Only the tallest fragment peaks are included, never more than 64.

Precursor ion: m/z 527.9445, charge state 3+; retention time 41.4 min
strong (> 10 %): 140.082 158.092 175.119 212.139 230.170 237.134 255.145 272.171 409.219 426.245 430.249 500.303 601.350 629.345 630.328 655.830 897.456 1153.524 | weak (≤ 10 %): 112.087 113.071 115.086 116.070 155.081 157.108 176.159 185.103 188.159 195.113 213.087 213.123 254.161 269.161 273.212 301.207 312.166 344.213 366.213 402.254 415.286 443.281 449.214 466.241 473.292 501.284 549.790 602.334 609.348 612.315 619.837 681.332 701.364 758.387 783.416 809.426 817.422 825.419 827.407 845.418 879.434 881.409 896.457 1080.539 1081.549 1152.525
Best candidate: (tmt)-AEAEAGSPRPDPR, firm, 99%
Chemical formula: C63[13C]4H109N20[15N]O23 | Calculated monoisotopic mass: 1580.8110 Da | Intensity explained: 55% | Bond coverage: 10 of 12 | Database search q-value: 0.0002 | Source protein: Epiplakin (EPPK1, P58107) | Species: Homo sapiens | Observed mass: 1580.812 Da | Stretches of unproven order: P8-R9, P10-D11
Fragment ions:
y2 272.171
y1 175.119
whole tag 230.170
y2-NH3 255.145
b11^2 655.830
b4 630.328
y1-NH3 158.092
b2 430.249
b6 758.387
y2-H2O 254.161
imm R-NH3 112.087
b1 301.207
b7 845.418
b3 501.284
b5 701.364
y5-NH3^2 312.166
a7 817.422
a1 273.212
a2 402.254
a4 602.334
b9^2 549.790
y4-H2O 466.241
y1-H2O 157.108
b7-H2O 827.407
a3 473.292
internal PD 213.087
b4-H2O 612.315

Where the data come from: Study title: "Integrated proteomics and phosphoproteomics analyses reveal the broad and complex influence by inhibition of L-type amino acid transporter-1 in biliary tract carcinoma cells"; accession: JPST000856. Species sampled: Homo sapiens. Recorded for this sample: strain: KKU-213; material: biliary tract cancer cells; extract: whole proteome. Enzyme used for proteolysis: trypsin. Instrument = Q Exactive.